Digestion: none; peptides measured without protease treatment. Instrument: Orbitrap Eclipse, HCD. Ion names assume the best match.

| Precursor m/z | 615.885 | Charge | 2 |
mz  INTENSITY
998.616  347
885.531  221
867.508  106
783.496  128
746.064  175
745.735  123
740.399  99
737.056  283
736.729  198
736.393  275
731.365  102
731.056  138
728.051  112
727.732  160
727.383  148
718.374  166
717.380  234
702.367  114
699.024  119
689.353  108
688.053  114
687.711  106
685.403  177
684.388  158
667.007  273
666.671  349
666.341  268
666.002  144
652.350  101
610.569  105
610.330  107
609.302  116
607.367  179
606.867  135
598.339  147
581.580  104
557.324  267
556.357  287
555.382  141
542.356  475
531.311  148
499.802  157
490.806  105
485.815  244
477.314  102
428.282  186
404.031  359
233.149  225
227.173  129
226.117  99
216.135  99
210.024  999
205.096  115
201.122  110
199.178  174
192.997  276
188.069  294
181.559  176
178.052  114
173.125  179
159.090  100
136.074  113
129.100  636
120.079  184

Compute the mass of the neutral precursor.
The value is 1229.755 Da, the product of (m/z − 1.00728) and 2.

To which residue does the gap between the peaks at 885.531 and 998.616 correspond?
The distance between the peaks is 113.085, which fits the residue mass of leucine or isoleucine (L/I), 113.084.

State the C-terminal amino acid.
Threonine, T.

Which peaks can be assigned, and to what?
233.149 → y2
216.135 → b2
428.282 → b4
557.324 → b5
885.531 → b8
998.616 → b9
556.357 → b10++
499.802 → y9-NH3++
867.508 → b8-H2O
490.806 → b9-H2O++
606.867 → p-H2O++
607.367 → p-NH3++

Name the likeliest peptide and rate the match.
1. KSIVEKSILLT	99%

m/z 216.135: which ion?
The signal at m/z 216.135 corresponds to b2, namely the first 2 residues (KS), charge 1+.

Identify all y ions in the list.
y2.

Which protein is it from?
Extracellular glycoprotein lacritin (LACRT, Q9GZZ8), residues 85 to 95.

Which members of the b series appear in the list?
b2, b4, b5, b8, b9 and b10.